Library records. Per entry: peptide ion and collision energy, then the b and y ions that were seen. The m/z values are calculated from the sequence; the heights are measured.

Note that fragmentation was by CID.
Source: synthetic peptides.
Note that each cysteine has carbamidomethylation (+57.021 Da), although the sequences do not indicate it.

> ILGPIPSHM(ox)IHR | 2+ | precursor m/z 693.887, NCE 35
[227.175]=1 b2+
[284.197]=1 b3+
[312.178]=5 y2+
[381.250]=12 b4+
[398.698]=1 y6++
[408.242]=1 b8++
[425.262]=5 y3+
[447.224]=46 y7++
[494.334]=16 b5+
[503.766]=4 y8++
[538.302]=6 b10++
[552.293]=17 y9++
[572.297]=7 y4+
[580.803]=100 y10++
[591.386]=2 b6+
[637.345]=24 y11++
[678.419]=2 b7+
[709.356]=5 y5+
[796.388]=4 y6+
[815.477]=2 b8+
[893.441]=97 y7+
[962.513]=4 b9+
[1006.525]=2 y8+
[1075.597]=2 b10+
[1103.578]=3 y9+
[1160.599]=8 y10+
[1212.656]=8 b11+
[1273.683]=1 y11+

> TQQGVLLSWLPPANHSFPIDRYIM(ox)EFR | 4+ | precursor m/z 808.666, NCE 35
[226.119]=1 y3++
[230.114]=2 b2+
[322.187]=2 y2+
[344.176]=1 y7+++
[356.178]=1 y5++
[358.172]=2 b3+
[382.518]=1 y8+++
[415.194]=1 b4+
[420.213]=1 y9+++
[451.230]=1 y3+
[452.564]=1 y10+++
[514.262]=6 b5+
[530.598]=1 y12+++
[573.274]=1 y8++
[576.284]=1 y13+++
[598.265]=1 y4+
[614.298]=2 y14+++
[627.346]=4 b6+
[629.816]=2 y9++
[637.977]=2 y15+++
[670.328]=4 y16+++
[678.342]=4 y10++
[711.349]=2 y5+
[740.374]=19 y18+++
[740.430]=19 b7+
[795.393]=5 y12++
[802.400]=1 y19+++
[827.462]=3 b8+
[831.411]=15 y20+++
[863.922]=3 y13++
[865.455]=2 b16++
[874.413]=2 y6+
[878.799]=2 b23+++
[906.800]=6 y22+++
[920.944]=2 y14++
[927.811]=2 b24+++
[938.989]=2 b17++
[956.462]=2 y15++
[970.825]=3 b25+++
[987.515]=1 b18++
[1004.989]=2 y16++
[1013.541]=7 b9+
[1019.848]=1 b26+++
[1030.514]=1 y7+
[1044.057]=2 b19++
[1053.515]=100 y17++
[1101.571]=2 b20++
[1126.625]=10 b10+
[1145.541]=1 y8+
[1179.621]=1 b21++
[1203.097]=1 y19++
[1223.678]=1 b11+
[1258.625]=1 y9+
[1317.695]=1 b23++
[1320.731]=1 b12+
[1391.768]=1 b13+
[1455.734]=1 b25++
[1502.746]=1 y11+
[1729.902]=1 b16+

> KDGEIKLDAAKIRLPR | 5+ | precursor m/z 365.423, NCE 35
[122.568]=1 b2++
[136.589]=1 y2++
[175.119]=2 y1+
[181.124]=1 y4+++
[193.132]=1 y3++
[215.600]=1 b4++
[224.462]=1 b6+++
[244.129]=4 b2+
[261.517]=2 y6+++
[262.157]=2 b7+++
[271.182]=2 y4++
[272.142]=3 b5++
[272.172]=3 y2+
[300.499]=1 b8+++
[301.151]=1 b3+
[327.724]=21 y5++
[336.190]=1 b6++
[347.857]=5 b10+++
[384.912]=72 y10+++
[385.256]=72 y3+
[390.556]=1 b11+++
[427.610]=100 y11+++
[430.193]=20 b4+
[450.245]=32 b8++
[462.809]=28 y8++
[465.305]=29 y12+++
[480.284]=1 b13+++
[485.764]=2 b9++
[508.319]=9 y13+++
[527.326]=15 y14+++
[541.357]=1 y4+
[543.277]=4 b5+
[550.330]=1 b15+++
[576.864]=23 y10++
[585.330]=1 b11++
[640.912]=2 y11++
[641.872]=1 b12++
[654.441]=1 y5+
[671.372]=1 b6+
[697.454]=1 y12++
[776.464]=1 b14++
[782.536]=1 y6+
[784.456]=1 b7+
[824.991]=1 b15++

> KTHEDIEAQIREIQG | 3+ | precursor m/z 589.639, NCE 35
[184.108]=1 b3++
[204.098]=3 y2+
[230.150]=1 b2+
[248.629]=1 b4++
[306.143]=1 b5++
[317.182]=1 y3+
[358.208]=1 y6++
[362.685]=1 b6++
[367.209]=1 b3+
[422.238]=1 y7++
[427.206]=7 b7++
[446.225]=2 y4+
[457.756]=1 y8++
[462.725]=10 b8++
[496.251]=2 b4+
[522.278]=14 y9++
[526.754]=25 b9++
[578.820]=3 y10++
[583.296]=7 b10++
[602.326]=9 y5+
[611.278]=1 b5+
[636.333]=1 y11++
[661.347]=7 b11++
[715.410]=7 y6+
[724.362]=2 b6+
[725.868]=10 b12++
[769.384]=2 y13++
[782.410]=100 b13++
[843.468]=2 y7+
[846.439]=4 b14++
[853.405]=4 b7+
[914.505]=2 y8+
[924.442]=2 b8+
[1043.548]=1 y9+
[1052.501]=2 b9+
[1156.632]=1 y10+
[1165.585]=1 b10+

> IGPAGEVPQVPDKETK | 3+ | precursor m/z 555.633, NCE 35
[171.113]=2 b2+
[248.160]=10 y2+
[253.153]=2 y4++
[268.166]=1 b3+
[339.203]=10 b4+
[359.193]=6 y6++
[377.203]=1 y3+
[396.224]=3 b5+
[408.727]=2 y7++
[472.756]=1 y8++
[505.298]=1 y4+
[521.282]=8 y9++
[525.267]=3 b6+
[570.817]=9 y10++
[620.325]=1 y5+
[624.335]=15 b7+
[635.338]=13 y11++
[663.849]=100 y12++
[699.367]=26 y13++
[709.370]=22 b14++
[717.378]=8 y6+
[721.388]=1 b8+
[747.894]=62 y14++
[776.404]=91 y15++
[816.446]=1 y7+
[849.446]=3 b9+
[944.505]=1 y8+
[948.515]=3 b10+
[1041.557]=1 y9+
[1160.595]=1 b12+
[1288.690]=1 b13+

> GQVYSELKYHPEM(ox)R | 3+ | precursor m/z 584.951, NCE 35
[175.119]=1 y1+
[186.087]=10 b2+
[226.102]=1 y3++
[274.628]=3 y4++
[285.156]=6 b3+
[322.154]=5 y2+
[343.158]=1 y5++
[424.690]=1 y6++
[448.219]=1 b4+
[451.197]=1 y3+
[453.240]=1 b8++
[488.737]=3 y7++
[534.772]=1 b9++
[535.251]=1 b5+
[545.279]=5 y8++
[548.250]=16 y4+
[603.301]=12 b10++
[609.800]=4 y9++
[653.316]=21 y10++
[664.294]=1 b6+
[685.309]=2 y5+
[716.349]=5 b12++
[734.848]=100 y11++
[777.378]=1 b7+
[784.382]=86 y12++
[848.372]=3 y6+
[848.412]=3 y13++
[905.473]=1 b8+
[976.467]=1 y7+
[1068.536]=1 b9+
[1089.551]=1 y8+
[1205.595]=1 b10+

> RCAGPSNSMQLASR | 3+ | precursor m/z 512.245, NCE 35
[159.073]=1 b2++
[167.098]=1 y3++
[175.119]=5 y1+
[194.592]=1 b3++
[223.102]=1 b4++
[223.640]=1 y4++
[262.151]=38 y2+
[271.629]=1 b5++
[287.669]=7 y5++
[315.145]=5 b6++
[317.139]=3 b2+
[333.188]=59 y3+
[353.189]=10 y6++
[372.166]=9 b7++
[388.176]=8 b3+
[396.705]=11 y7++
[415.682]=51 b8++
[445.198]=9 b4+
[446.272]=55 y4+
[453.727]=11 y8++
[481.203]=67 b9++
[545.232]=49 b10++
[574.280]=100 y11++
[574.331]=100 y5+
[601.774]=75 b11++
[629.282]=15 b6+
[637.292]=64 b12++
[680.808]=8 b13++
[705.371]=21 y6+
[743.325]=9 b7+
[792.403]=10 y7+
[830.357]=8 b8+
[906.446]=2 y8+
[961.398]=7 b9+

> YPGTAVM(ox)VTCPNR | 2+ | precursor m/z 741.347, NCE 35
[261.123]=4 b2+
[289.162]=1 y2+
[318.145]=5 b3+
[373.684]=3 y6++
[386.215]=37 y3+
[419.193]=10 b4+
[447.202]=1 y7++
[490.230]=14 b5+
[496.736]=2 y8++
[532.255]=1 y9++
[546.245]=54 y4+
[582.779]=2 y10++
[589.298]=21 b6+
[611.289]=4 y11++
[647.293]=66 y5+
[659.816]=100 y12++
[736.333]=2 b7+
[746.361]=15 y6+
[835.402]=17 b8+
[893.397]=74 y7+
[936.450]=16 b9+
[992.465]=58 y8+
[1063.502]=43 y9+
[1096.480]=17 b10+
[1164.550]=10 y10+
[1193.533]=1 b11+
[1221.571]=34 y11+
[1307.576]=4 b12+
[1318.624]=2 y12+

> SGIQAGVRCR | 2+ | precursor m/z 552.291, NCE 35
[175.119]=53 y1+
[258.145]=62 b3+
[324.174]=27 y5++
[335.150]=86 y2+
[359.693]=42 y6++
[385.219]=21 b8++
[386.203]=41 b4+
[423.722]=90 y7++
[457.241]=61 b5+
[465.235]=20 b9++
[480.264]=68 y8++
[491.251]=46 y3+
[508.775]=56 y9++
[514.262]=41 b6+
[590.319]=12 y4+
[613.330]=29 b7+
[647.341]=59 y5+
[718.378]=61 y6+
[769.432]=87 b8+
[846.436]=18 y7+
[929.462]=100 b9+
[959.520]=1 y8+
[1016.542]=1 y9+